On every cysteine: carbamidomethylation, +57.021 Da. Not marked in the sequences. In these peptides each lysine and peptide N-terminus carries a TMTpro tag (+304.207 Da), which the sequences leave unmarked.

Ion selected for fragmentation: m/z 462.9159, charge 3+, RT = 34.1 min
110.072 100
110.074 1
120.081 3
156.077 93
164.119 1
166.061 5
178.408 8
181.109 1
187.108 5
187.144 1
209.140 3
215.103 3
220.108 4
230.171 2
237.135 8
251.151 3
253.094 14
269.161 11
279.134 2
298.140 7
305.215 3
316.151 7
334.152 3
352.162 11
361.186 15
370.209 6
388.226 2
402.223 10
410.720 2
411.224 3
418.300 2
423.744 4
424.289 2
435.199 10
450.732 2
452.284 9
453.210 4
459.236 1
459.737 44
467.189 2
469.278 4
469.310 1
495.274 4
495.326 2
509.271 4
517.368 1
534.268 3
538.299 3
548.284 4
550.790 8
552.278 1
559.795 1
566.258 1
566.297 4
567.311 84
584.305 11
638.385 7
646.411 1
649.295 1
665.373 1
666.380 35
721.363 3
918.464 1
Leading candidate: FDVHDVTLH - secure
PTMs: only the fixed ones; Elemental formula: C57[13C]7H96N14[15N]2O18; Calculated monoisotopic mass: 1385.7264 Da; Protein match: Elongation factor 2 (EEF2, P13639); Protein positions: 702-710; Neutral mass: 1385.726 Da; Specificity: one end was not made by the enzyme; Residues the ladder does not order: none
Assignments:
110.07 → immonium H
120.08 → immonium F
156.08 → y1
187.11 → int DV-28
209.14 → int VH-28
215.10 → int DV
237.14 → int VH
251.15 → y2-18
253.09 → int HD
269.16 → y2
298.14 → int DVT-18
305.22 → tag ion
316.15 → int DVT
352.16 → int DVH
361.19 → y6^2+
370.21 → y3
402.22 → b4^2+
410.72 → y7^2+
424.29 → a1
450.73 → b5-18^2+
452.28 → b1
453.21 → int HDVT
459.74 → b5^2+
467.19 → int DVHD
469.28 → y4
509.27 → b6^2+
550.79 → b7-18^2+
559.80 → b7^2+
566.30 → y5-18
567.31 → b2
584.31 → y5
638.39 → a3
666.38 → b3
721.36 → y6
918.46 → b5

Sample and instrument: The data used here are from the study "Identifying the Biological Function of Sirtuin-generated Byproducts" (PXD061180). The origin of the sample is Homo sapiens. The protease used was trypsin. The instrument in this experiment was Orbitrap Fusion Lumos; ions were fragmented by HCD.